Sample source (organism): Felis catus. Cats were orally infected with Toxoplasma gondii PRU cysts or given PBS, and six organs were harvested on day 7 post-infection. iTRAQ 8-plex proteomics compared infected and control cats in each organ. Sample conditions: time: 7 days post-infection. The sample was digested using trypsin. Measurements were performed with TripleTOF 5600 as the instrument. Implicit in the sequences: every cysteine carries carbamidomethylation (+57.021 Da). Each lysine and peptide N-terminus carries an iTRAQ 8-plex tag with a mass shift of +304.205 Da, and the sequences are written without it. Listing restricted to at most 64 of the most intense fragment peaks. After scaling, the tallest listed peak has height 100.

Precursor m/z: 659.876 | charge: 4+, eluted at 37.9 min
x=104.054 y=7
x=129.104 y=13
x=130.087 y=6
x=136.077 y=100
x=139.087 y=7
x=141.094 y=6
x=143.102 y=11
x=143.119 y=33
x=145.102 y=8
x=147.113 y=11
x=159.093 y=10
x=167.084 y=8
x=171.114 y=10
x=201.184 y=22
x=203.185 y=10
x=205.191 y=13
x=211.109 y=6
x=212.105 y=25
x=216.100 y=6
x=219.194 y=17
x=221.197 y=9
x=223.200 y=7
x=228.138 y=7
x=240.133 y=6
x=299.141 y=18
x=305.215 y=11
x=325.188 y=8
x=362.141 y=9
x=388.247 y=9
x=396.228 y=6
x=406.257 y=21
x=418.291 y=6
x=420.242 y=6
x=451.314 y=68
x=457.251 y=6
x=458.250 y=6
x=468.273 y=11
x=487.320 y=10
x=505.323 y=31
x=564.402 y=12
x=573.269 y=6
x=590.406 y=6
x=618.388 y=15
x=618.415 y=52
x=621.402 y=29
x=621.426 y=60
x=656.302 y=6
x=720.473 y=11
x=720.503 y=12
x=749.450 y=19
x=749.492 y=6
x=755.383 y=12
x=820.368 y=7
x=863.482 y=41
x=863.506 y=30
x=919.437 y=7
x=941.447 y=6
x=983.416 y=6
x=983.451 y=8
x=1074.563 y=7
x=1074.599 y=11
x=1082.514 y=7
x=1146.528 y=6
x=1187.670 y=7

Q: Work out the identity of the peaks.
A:
| m/z | ion |
|---|---|
| 104.054 | M immonium |
| 305.215 | whole tag |
| 325.188 | internal PNI |
| 396.228 | internal PNIA |
| 406.257 | b1 |
| 451.314 | y1 |
| 487.320 | b2-H2O |
| 505.323 | b2 |
| 564.402 | y2 |
| 590.406 | a3 |
| 618.415 | b3 |
| 621.426 | y3 |
| 720.503 | y4 |
| 749.450 | b4 |
| 863.506 | b5 |
| 1074.599 | b7 |
| 1187.670 | b8 |

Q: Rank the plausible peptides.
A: TVLMNPNIASVQTNEVGLK
Assignment confidence: 0.99
Other candidates: n/a

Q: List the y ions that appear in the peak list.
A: y1, y2, y3 and y4.

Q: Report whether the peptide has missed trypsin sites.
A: No missed sites.